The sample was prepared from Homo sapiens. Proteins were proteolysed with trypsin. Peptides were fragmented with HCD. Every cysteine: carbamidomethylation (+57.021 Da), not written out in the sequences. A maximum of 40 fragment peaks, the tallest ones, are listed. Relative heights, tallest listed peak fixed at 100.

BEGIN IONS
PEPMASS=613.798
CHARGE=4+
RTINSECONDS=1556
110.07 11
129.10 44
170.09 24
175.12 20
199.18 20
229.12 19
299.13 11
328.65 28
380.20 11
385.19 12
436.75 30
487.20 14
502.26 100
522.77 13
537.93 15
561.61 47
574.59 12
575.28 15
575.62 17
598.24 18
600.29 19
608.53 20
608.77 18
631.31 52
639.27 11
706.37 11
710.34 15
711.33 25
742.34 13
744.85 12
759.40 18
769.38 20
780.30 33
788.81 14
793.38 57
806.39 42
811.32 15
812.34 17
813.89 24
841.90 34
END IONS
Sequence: (ac)-QPHHDLPPGGSQDGDLKEPTER [strong]
Modified residues: acetylation on the N-terminus
Molecular formula: C103H158N32O38
Theoretical neutral mass: 2451.1415 Da
Cleavages seen: 9 of 21
Protein: Carbohydrate sulfotransferase 8 (CHST8, Q9H2A9)
Measured neutral mass: 2451.163 Da
Peaks accounted for: y1 (175.12); y4 (502.26); y5 (631.31); y6 (759.40); y6^2 (380.20); y7^2 (436.75); y9^2 (522.77); y14^2 (744.85); y15^2 (793.38); y16^2 (841.90); y16^3 (561.61); DL internal (229.12); PHHD internal (487.20); PHHDL internal (600.29); imm(H) (110.07)